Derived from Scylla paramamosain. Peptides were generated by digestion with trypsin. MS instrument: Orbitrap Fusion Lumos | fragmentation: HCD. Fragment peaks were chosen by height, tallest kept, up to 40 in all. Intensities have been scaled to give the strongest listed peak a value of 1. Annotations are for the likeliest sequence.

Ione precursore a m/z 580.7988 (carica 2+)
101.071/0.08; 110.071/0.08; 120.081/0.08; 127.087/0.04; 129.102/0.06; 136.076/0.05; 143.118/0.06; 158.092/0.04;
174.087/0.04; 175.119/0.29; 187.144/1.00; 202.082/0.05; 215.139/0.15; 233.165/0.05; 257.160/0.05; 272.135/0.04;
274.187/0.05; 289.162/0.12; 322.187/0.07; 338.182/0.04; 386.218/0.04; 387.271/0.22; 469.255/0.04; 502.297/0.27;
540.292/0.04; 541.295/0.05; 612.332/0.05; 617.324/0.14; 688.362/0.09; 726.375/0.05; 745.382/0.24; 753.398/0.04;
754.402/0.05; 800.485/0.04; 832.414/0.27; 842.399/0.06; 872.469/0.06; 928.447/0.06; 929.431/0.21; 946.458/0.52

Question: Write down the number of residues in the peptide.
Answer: 11 residues in total.

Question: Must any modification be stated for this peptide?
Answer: Yes: deamidation on N7.

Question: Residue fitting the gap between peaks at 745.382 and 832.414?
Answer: The spacing comes out at 87.032. That corresponds to serine (S), residue mass 87.032.

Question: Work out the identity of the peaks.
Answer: y1 at 175.119 | y2 at 274.187 | y3 at 387.271 | y4 at 502.297 | y5 at 617.324 | y6 at 688.362 | y7 at 745.382 | y8 at 832.414 | y9 at 946.458 | b2 at 215.139 | y1-NH3 at 158.092 | y2-NH3 at 257.160 | y9-H2O at 928.447 | y9-NH3 at 929.431 | a2 at 187.144 | internal-NS-CO at 174.087 | internal-NS at 202.082

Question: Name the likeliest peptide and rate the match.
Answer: TLNSGAN[Deamidated]DIVR
P(correct): 99%
Competing matches: none

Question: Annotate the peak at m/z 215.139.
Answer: At m/z 215.139: b2, corresponding to the first 2 residues (TL), charge 1+.

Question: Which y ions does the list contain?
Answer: y1, y2, y3, y4, y5, y6, y7, y8 and y9.

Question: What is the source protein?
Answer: Cryptocyanin (O3P69_003807, A0AAW0UFM7), residues 553 to 563.